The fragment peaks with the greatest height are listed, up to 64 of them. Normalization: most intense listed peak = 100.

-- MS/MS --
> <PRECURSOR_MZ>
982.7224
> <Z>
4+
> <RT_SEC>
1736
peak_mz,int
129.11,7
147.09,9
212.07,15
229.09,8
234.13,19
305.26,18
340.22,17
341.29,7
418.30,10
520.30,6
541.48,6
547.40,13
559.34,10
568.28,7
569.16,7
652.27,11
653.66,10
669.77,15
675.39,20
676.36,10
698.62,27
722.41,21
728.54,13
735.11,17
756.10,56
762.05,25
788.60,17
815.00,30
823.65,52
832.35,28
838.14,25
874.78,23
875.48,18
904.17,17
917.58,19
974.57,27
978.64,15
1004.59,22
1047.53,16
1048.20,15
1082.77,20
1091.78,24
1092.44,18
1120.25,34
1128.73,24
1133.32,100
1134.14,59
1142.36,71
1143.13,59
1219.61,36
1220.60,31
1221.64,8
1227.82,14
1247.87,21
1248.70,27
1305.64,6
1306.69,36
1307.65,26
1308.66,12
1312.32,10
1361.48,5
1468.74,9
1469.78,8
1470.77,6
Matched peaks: 147.09 is y_1 | 234.13 is y_2 | 305.26 is y_3 | 418.30 is y_4 | 547.40 is y_5 | 675.39 is y_6 | 917.58 is y_8 | 1004.59 is y_9 | 1219.61 is y_12 | 1306.69 is y_13 | 823.65 is y_16 2+ | 1312.32 is y_25 2+ | 520.30 is b_4 | 541.48 is b_9 2+ | 1305.64 is b_11 | 1468.74 is b_12 | 735.11 is b_12 2+ | 1091.78 is b_19 2+ | 1142.36 is b_20 2+ | 762.05 is b_20 3+ | 1247.87 is b_22 2+ | 832.35 is b_22 3+ | 904.17 is b_24 3+ | 129.11 is y_1-H2O | 340.22 is b_3-NH3 | 1082.77 is b_19-H2O 2+ | 1133.32 is b_20-H2O 2+ | 653.66 is b_11 2+ or y_13 2+ | 788.60 is y_7 or y_23 3+ | 978.64 is p-H2O 4+ | 676.36 is y_6 iso1 | 1220.60 is y_12 iso1 | 1307.65 is y_13 iso1 | 1469.78 is b_12 iso1
Top candidate: SRLYPQAQHSHYPHYSASATPNQSGGTSEIQELASK, 99%
Mass error: +0.8 ppm; Intensity explained: 55%; Bonds covered: 17 of 35; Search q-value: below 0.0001; Taxon: Mus musculus; Order not shown by the fragments: S1-Y4, P5-H9, S10-H11, P13-A19, P21-N22, G25-T27, E29-I30

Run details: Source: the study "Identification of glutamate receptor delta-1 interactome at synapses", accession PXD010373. Species sampled: Mus musculus. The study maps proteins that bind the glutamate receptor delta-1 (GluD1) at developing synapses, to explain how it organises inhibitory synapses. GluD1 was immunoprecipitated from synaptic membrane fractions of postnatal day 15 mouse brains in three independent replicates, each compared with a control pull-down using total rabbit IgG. enzyme=trypsin. MS2 spectra: HCD, acquired on Orbitrap Fusion Lumos. MS2 resolution: low (0.5 m/z tolerance).